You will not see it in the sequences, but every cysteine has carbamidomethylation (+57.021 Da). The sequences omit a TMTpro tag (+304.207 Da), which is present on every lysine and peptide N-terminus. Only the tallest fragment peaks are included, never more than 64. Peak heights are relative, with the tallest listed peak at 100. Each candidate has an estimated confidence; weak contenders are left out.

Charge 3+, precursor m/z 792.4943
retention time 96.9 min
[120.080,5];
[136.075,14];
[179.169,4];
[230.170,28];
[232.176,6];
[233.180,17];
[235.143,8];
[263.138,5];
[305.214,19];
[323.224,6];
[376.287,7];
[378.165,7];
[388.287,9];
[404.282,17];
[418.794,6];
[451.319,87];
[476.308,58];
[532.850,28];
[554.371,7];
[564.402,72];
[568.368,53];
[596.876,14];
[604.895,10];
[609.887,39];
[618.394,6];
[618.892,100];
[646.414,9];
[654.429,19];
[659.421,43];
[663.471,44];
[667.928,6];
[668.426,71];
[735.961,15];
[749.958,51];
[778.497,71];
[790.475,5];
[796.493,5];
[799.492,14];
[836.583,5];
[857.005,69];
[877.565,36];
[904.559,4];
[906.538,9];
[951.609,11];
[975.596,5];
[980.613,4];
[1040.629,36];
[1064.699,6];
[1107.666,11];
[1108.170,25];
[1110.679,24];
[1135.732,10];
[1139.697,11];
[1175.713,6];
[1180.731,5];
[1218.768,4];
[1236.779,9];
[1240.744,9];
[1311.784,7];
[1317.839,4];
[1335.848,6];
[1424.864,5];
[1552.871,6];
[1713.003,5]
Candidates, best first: {"VKDLATVYVDVLK": 0.99}
Molecular formula: C92[13C]21H190N18[15N]6O29
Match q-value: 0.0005
Order taken from the database: none
Fragment annotation: 136.075 [immonium Y]; 235.143 [int. VY-CO]; 263.138 [int. VY]; 305.214 [whole tag]; 376.287 [a1]; 378.165 [int. YVD]; 404.282 [b1]; 418.794 [b2^2+]; 451.319 [y1]; 476.308 [b3^2+]; 532.850 [b4^2+]; 564.402 [y2]; 568.368 [b5^2+]; 609.887 [b6-H2O^2+]; 618.892 [b6^2+]; 659.421 [b7-H2O^2+]; 663.471 [y3]; 668.426 [b7^2+]; 749.958 [b8^2+]; 778.497 [y4]; 799.492 [b9^2+]; 836.583 [b2]; 857.005 [b10^2+]; 877.565 [y5]; 906.538 [b11^2+]; 951.609 [b3]; 1040.629 [y6]; 1064.699 [b4]; 1135.732 [b5]; 1139.697 [y7]; 1218.768 [b6-H2O]; 1236.779 [b6]; 1240.744 [y8]; 1311.784 [y9]; 1317.839 [b7-H2O]; 1335.848 [b7]; 1424.864 [y10]; 1713.003 [b10]

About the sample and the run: The sample analysed here came from Homo sapiens. Digestion: trypsin. Fragmentation by HCD; spectra measured on Orbitrap Exploris 480.